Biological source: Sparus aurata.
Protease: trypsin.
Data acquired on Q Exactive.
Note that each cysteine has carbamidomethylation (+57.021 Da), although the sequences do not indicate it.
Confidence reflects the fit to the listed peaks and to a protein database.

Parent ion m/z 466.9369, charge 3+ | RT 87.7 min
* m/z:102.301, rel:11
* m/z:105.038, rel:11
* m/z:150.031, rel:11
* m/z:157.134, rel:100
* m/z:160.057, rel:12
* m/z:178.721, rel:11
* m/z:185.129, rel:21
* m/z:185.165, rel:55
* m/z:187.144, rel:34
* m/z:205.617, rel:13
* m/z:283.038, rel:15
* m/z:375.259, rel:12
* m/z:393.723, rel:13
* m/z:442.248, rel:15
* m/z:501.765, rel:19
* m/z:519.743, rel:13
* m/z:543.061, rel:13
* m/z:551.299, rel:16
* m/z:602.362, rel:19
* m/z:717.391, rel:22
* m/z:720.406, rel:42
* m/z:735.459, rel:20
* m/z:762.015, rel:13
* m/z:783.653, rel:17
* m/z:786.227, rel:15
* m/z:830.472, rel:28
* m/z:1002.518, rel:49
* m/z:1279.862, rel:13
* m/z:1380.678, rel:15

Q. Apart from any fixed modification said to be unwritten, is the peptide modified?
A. No modifications to list.

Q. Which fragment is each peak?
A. 602.362 y_5; 717.391 y_6; 830.472 y_7; 1002.518 y_9; 501.765 y_9^2; 551.299 y_10^2; 185.129 b_2; 157.134 a_2

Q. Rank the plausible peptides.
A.
  AILVGDLDDALRK - confident, 99%

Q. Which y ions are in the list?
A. y5, y6, y7, y9 and y10.

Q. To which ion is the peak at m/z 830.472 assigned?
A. Identity of m/z 830.472: y_7 - the last 7 residues (LDDALRK), charge 1+.

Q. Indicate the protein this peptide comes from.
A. Epoxide hydrolase 2, cytoplasmic (LOC115577027, A0A671Z0Y3), residues 200 to 212; number of other genes with the same peptide: 1.